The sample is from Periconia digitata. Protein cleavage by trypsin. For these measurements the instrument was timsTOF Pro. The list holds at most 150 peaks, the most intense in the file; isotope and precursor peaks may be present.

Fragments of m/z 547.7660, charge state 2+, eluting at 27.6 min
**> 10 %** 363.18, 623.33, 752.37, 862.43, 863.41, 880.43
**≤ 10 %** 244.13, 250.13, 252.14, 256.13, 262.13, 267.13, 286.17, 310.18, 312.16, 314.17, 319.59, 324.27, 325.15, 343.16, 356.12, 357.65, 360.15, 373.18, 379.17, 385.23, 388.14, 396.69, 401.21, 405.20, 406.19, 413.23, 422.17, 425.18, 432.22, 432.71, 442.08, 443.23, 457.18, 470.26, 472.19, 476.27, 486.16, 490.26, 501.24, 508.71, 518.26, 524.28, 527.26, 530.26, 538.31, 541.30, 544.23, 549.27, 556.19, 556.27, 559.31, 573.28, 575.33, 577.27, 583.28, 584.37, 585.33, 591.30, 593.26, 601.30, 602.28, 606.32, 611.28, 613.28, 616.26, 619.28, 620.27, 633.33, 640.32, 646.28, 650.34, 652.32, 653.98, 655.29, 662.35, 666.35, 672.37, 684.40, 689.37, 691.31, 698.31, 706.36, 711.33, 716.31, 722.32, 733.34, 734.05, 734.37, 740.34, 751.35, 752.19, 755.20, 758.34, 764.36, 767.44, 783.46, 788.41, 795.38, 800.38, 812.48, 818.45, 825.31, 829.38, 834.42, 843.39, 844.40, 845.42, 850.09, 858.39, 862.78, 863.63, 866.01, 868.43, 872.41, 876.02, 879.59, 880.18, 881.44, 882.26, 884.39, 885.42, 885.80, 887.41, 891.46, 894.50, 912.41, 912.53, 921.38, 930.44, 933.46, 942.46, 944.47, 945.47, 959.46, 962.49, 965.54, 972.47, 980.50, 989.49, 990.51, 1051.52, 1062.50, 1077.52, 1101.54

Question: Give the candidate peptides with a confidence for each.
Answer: DVQEFLTDK
Certainty: 99%

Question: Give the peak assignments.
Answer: y2-H2O 244.13, y2 262.13, b3-H2O 325.15, b3 343.16, y3 363.18, y7-NH3++ 432.22, b4 472.19, y4 476.27, y8++ 490.26, int QEFL 518.26, y5-NH3 606.32, b5 619.28, y5 623.33, y6-H2O 734.37, y6 752.37, y7-H2O 862.43, y7-NH3 863.41, y7 880.43, y7 isotope 881.44, y8-NH3 962.49

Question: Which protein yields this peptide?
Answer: SUI1 domain-containing protein (PDIGIT_LOCUS11993, A0A9W4XY14), residues 93 to 101.

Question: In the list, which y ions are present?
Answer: y2, y3, y4, y5, y6, y7 and y8.

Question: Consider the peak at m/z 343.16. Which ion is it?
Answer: The signal at m/z 343.16 is annotated b3: the first 3 residues (DVQ), charge 1+.

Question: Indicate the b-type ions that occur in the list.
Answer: b3, b4 and b5.